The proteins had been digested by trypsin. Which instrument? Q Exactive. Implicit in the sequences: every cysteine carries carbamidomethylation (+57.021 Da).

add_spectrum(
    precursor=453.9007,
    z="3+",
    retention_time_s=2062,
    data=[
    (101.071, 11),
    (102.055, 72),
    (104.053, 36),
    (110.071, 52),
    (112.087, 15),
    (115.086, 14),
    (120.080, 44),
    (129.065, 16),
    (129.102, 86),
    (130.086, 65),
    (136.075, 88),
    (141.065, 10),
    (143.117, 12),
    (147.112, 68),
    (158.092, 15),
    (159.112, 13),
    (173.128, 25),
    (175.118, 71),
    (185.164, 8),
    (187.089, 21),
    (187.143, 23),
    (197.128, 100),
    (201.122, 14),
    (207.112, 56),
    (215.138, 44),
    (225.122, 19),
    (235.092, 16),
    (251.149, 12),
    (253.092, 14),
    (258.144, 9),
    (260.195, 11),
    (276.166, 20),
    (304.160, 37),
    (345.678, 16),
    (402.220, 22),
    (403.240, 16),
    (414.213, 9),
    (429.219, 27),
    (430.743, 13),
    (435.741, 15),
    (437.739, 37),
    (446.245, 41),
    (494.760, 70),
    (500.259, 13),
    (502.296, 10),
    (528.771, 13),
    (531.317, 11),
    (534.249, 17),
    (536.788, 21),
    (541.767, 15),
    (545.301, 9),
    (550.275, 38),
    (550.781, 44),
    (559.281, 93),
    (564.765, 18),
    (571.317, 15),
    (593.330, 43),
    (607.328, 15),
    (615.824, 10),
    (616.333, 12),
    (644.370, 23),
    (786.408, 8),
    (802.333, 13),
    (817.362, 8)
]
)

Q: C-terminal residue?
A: R, arginine.

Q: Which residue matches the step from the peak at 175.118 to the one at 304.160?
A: Here the gap is 129.042, a match for glutamate (E) with its residue mass of 129.043.

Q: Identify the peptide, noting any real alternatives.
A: ELENALRTEER
Confidence: 99%

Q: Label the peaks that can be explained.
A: 175.118 -> y1, 304.160 -> y2, 534.249 -> y4, 345.678 -> y5 2+, 402.220 -> y6 2+, 437.739 -> y7 2+, 494.760 -> y8 2+, 559.281 -> y9 2+, 615.824 -> y10 2+, 528.771 -> b9 2+, 158.092 -> y1-NH3, 786.408 -> y6-NH3, 550.275 -> y9-H2O 2+, 225.122 -> b2-H2O, 102.055 -> a1, 215.138 -> a2, 112.087 -> Imm-R-NH3, 550.781 -> y9-H2O 2+ 13C

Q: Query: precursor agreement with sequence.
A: Compared with the calculated m/z (453.9003), the error amounts to +0.9 ppm.

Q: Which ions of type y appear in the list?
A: y1, y2, y4, y5, y6, y7, y8, y9 and y10.

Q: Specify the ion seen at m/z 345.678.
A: The ion at m/z 345.678 is y5 2+, corresponding to the last 5 residues (RTEER), charge 2+.